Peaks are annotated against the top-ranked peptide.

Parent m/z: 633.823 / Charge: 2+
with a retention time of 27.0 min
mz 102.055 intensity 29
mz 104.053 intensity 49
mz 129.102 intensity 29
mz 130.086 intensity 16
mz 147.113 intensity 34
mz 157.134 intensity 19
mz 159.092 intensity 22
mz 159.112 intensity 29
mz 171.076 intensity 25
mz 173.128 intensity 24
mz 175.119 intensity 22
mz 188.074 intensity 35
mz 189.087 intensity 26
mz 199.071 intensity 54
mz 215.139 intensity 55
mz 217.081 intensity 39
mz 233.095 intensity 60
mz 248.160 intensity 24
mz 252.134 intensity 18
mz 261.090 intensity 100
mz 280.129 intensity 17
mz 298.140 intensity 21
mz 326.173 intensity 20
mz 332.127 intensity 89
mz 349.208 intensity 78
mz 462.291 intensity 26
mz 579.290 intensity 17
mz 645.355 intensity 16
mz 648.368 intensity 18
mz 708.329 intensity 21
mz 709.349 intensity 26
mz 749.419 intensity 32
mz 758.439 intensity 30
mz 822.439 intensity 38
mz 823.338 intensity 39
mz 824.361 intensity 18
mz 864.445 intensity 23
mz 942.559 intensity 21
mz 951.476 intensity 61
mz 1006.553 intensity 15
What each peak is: 147.113 (y1 +K), 709.349 (y6), 822.439 (y7 +I), 1006.553 (y9 +AI), 261.090 (b2 +ME), 332.127 (b3 +A), 129.102 (y1-H2O), 130.086 (y1-NH3), 645.355 (y6-CH4SO), 758.439 (y7-CH4SO), 942.559 (y9-CH4SO), 233.095 (a2), 102.055 (imm(E)), 104.053 (imm(M))
Interpretation: MEAIINSM[+15.9949]TLK, 0.99
Calculated mass: 1265.6359 Da
Matched intensity: 41%
Cleavages seen: 5 of 10
Precursor neutral mass: 1265.631 Da
Order not fixed by the main ion series: M1-E2, N6-L10

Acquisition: Species: Salmonella enterica subsp. enterica serovar Cerro. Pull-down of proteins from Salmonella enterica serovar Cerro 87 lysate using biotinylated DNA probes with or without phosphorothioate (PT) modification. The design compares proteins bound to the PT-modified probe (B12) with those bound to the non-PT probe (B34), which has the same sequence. Streptavidin bead pull-down with biotinylated DNA probes, SDS-PAGE, in-gel trypsin digestion, Strata X desalting, nano-LC C18 (44 min gradient), Q Exactive HCD MS/MS, Mascot search. Sample details: strain: Cerro 87; material: cell lysate pull-down; medium: LB; treatment: PT-modified DNA probe B12 pull-down. Proteolytic enzyme: trypsin. The mass spectrometer used for acquisition was Q Exactive.